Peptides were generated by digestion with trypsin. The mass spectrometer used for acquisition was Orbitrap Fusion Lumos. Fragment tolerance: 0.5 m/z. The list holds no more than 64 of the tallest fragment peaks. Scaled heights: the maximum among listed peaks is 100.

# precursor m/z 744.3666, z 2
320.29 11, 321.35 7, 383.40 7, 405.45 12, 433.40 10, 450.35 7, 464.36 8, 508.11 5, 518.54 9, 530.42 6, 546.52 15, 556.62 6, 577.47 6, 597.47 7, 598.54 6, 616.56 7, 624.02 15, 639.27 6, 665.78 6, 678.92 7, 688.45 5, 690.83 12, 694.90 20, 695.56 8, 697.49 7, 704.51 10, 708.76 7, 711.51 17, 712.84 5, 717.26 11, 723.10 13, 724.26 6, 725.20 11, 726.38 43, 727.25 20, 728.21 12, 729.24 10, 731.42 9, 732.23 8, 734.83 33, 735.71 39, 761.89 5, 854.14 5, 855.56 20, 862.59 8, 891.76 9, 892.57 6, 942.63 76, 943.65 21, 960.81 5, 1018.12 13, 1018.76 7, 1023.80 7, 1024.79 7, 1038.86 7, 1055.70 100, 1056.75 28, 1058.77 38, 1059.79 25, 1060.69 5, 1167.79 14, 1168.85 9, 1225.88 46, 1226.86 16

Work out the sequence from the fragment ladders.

A precursor at m/z 744.3666 with charge 2+ means a neutral mass of 1486.719 Da.

The y series goes from the C-terminus, and its starting value is water plus a proton (19.018):
y? 321.35: +302.33 = residues left unassigned
y? 450.35: +129.00 = E
y? 597.47: +147.12 = F
y? 726.38: +128.91 = E
y? 855.56: +129.18 = E
y? 942.63: +87.07 = S
y? 1055.70: +113.07 = L/I
y? 1225.88: +170.18 = a gap that may be A + V, or G + L/I (this step gives no order)
Last y -> MH+ (whole peptide): 261.85 = a gap that may be D + F, or D + M(+15.99), or M + M, or V + Y (this step gives no order)

In the b series, reading runs from the N-terminus and begins at a proton (1.007):
b? 320.29: +319.28 = a gap that may be R + Y (this step gives no order)
b? 433.40: +113.11 = L/I
b? 546.52: +113.12 = L/I
b? 891.76: +345.24 = residues left unassigned
b? 1167.79: +276.03 = a gap that may be E + F, or E + M(+15.99), or L/I + Y (this step gives no order)
From the final b ion to the whole peptide (MH+ minus water): 301.93 = residues left unassigned

Joining the ladders at b 320.29 and y 1225.88: 57.44 = G

From these steps alone: <gap 261.85>GLLSEEFE<gap 302.33>. Each L may be isoleucine.

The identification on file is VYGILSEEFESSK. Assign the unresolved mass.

VY accounts for the 261.85 gap (calc. 262.132).
SSK accounts for the 302.33 gap (calc. 302.159).
Whole peptide: calculated 1486.719 Da, measured 1486.719.

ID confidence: near certain
Interpreted peaks:
  321.35 y3
  450.35 y4
  597.47 y5
  726.38 y6
  855.56 y7
  942.63 y8
  1055.70 y9
  1225.88 y11
  320.29 b3
  433.40 b4
  546.52 b5
  891.76 b8
  1167.79 b10
  405.45 a4
  518.54 a5
  735.71 prec-H2O(2+)
  727.25 y6 M+1
  892.57 b8 M+1
  943.65 y8 M+1
  1056.75 y9 M+1
  1226.86 y11 M+1